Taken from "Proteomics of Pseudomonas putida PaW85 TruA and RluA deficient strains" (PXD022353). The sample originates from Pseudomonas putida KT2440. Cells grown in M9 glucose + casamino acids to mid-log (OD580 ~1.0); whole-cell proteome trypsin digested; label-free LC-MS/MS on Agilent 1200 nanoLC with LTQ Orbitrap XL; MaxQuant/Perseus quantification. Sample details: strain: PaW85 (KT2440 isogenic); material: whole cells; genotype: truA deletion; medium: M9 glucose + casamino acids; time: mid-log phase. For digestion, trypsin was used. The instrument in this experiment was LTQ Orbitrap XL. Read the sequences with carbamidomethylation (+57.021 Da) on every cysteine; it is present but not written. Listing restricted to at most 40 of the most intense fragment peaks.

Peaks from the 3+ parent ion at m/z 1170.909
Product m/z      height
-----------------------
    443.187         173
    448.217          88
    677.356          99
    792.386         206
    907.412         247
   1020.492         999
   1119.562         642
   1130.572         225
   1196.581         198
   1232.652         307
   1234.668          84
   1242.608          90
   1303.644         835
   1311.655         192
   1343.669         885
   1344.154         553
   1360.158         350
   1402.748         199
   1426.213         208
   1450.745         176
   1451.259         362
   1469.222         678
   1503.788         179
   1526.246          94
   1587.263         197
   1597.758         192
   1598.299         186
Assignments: y3 +WDK 448.217, y5 +TK 677.356, y6 +D 792.386, y7 +D 907.412, y8 +L 1020.492, y9 +V 1119.562, y10 +L 1232.652, y12 +GL 1402.748, y13 +T 1503.788, y20²⁺ 1130.572, y23²⁺ +SQM 1303.644, y24²⁺ +L 1360.158, y26²⁺ +SM 1469.222, y29²⁺ +GSI 1597.758, b6-H2O 443.187
Match: STGAGSISMLSQMGINTDQQTGLLVLDDTKWDK - 90%
Modified residues: none
Formula: C148H244N40O54S2
Intensity explained: 63%
Organism: Pseudomonas putida
Order not fixed by the main ion series: S1-A4, G5-I7, S8-M9, S11-M13, G14-Q20, G22-L23, T29-K30, W31-K33